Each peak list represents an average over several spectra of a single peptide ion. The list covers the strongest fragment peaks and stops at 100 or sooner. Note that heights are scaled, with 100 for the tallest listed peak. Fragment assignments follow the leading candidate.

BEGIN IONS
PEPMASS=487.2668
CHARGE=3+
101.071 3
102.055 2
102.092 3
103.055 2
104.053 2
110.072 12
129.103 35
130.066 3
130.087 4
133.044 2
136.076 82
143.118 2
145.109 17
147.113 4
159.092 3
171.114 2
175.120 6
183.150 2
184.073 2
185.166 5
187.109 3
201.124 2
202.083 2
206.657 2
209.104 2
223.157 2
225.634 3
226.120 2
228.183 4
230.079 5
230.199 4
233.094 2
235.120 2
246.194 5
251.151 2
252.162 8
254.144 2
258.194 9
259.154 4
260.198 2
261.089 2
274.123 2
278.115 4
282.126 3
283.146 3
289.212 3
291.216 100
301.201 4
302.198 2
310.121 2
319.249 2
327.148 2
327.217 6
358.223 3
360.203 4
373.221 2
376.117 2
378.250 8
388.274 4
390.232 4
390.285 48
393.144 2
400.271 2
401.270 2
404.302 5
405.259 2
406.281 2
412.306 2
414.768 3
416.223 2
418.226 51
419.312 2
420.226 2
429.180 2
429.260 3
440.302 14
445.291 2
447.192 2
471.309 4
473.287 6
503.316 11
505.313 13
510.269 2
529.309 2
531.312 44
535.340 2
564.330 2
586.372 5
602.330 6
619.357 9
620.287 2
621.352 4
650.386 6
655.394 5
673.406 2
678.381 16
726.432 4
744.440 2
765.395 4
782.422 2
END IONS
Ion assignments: 291.22 = y1 +K[iTRAQ4plex] | 390.29 = y2 +V | 505.31 = y3 +D | 619.36 = y4 +N | 782.42 = y5 +Y | 258.19 = b1 +[iTRAQ4plex]-I | 418.23 = b2 +C[Carbamidomethyl] | 531.31 = b3 +I | 678.38 = b4 +F | 602.33 = y4-NH3 | 765.40 = y5-NH3 | 230.20 = a1 | 390.23 = a2 | 503.32 = a3 | 650.39 = a4 | 202.08 = int(ND-CO) | 230.08 = int(ND) | 274.12 = int(C[Carbamidomethyl]I) | 278.12 = int(YN) | 393.14 = int(YND) | 133.04 = immonium C(cam) | 136.08 = immonium Y | 145.11 = whole tag
Candidate sequences:
#1 [iTRAQ4plex]-IC[Carbamidomethyl]IFYNDVK[iTRAQ4plex] - firm
Elemental formula: C62[13C]6H106N14[15N]2O17S; Theoretical neutral mass: 1458.7785 Da; Order taken from the database: none

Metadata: The material is from Plasmodium falciparum. Peptides were fragmented with HCD.